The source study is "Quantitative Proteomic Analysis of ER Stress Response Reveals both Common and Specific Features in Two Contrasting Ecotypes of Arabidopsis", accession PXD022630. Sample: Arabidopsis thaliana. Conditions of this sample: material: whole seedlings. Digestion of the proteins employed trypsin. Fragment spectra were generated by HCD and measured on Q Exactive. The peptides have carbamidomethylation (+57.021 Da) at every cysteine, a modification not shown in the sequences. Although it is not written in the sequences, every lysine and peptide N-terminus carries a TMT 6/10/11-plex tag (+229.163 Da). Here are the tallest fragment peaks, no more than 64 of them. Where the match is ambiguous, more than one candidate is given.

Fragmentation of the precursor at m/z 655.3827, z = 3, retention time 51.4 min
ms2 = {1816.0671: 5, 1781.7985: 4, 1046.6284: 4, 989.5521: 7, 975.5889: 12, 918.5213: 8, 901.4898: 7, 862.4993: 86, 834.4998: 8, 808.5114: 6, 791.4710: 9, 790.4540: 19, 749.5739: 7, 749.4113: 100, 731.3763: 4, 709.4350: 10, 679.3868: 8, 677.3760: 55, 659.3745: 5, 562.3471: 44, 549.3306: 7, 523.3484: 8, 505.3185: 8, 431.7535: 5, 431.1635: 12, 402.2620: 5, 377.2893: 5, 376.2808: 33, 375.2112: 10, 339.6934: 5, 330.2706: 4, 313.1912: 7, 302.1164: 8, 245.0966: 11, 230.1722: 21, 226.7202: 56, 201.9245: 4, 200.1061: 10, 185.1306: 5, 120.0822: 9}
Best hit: ATFEALIAQLDGEK (almost certain, 99%)
Modifications: only the fixed ones
Theoretical neutral mass: 1963.1032 Da
Error: +11.7 ppm
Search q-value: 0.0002
Precursor neutral mass: 1963.126 Da
Annotation:
120.08,immonium F
185.13,internal AL
200.11,internal AQ
230.17,cleaved tag
313.19,internal IAQ
376.28,y1
377.29,y1 isotope
402.26,b2
505.32,y2
549.33,b3
562.35,y3
659.37,y4-H2O
677.38,y4
749.41,b5
790.45,y5
791.47,y5 isotope
834.50,a6
862.50,b6
901.49,y6-NH3
918.52,y6
975.59,b7
989.55,y7
1046.63,b8